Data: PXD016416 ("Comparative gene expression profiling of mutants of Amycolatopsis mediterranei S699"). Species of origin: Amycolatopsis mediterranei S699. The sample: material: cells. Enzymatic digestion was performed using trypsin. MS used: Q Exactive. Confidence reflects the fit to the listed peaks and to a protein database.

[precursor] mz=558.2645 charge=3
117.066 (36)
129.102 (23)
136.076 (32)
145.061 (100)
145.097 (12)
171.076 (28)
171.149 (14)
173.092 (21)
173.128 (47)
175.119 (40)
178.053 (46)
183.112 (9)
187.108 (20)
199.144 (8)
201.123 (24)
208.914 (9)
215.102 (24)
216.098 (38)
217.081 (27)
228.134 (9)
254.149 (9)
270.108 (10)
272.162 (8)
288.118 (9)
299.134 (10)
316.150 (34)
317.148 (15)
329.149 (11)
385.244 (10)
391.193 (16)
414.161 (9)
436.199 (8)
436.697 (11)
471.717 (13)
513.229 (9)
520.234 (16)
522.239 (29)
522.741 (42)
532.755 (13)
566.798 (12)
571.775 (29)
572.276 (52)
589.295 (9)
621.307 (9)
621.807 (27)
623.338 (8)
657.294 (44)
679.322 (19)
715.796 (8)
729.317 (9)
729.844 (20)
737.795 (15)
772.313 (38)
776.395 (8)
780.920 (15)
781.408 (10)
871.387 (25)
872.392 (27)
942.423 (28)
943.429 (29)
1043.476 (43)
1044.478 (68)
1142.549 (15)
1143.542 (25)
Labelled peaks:
mz,ion
175.119,y1 +R
391.193,y3 +SE
520.234,y4 +E
657.294,y5 +H
329.149,y5(2+)
772.313,y6 +D
871.387,y7 +V
436.199,y7(2+)
942.423,y8 +A
471.717,y8(2+)
1043.476,y9 +T
522.239,y9(2+)
1142.549,y10 +V
571.775,y10(2+)
621.307,y11(2+) +V
145.061,b2 +SG
216.098,b3 +A
317.148,b4 +T
299.134,b4-18
414.161,b5-18
513.229,b6-18
117.066,a2
145.097,internal-AT-28
171.149,internal-VV-28
173.092,internal-AT
173.128,internal-VT-28
183.112,internal-VT-18
187.108,internal-DV-28
199.144,internal-VV
201.123,internal-VT
215.102,internal-DV
217.081,internal-TD
254.149,internal-VTA-18
270.108,internal-ATD-18
272.162,internal-VTA
288.118,internal-ATD
316.150,internal-TDV
872.392,y7 13C
943.429,y8 13C
First choice: SGATDVVTAVDHESER (99%)
Mods: none; Calculated mass: 1671.7700 Da; Mass error: +1.0 ppm; Source protein: Inositol-1-monophosphatase (RAM_13225, A0A9R0NUZ5); Location: 45-60; Protein's organism: Amycolatopsis mediterranei; Residues whose order the peaks leave open: S1-G2, S14-E15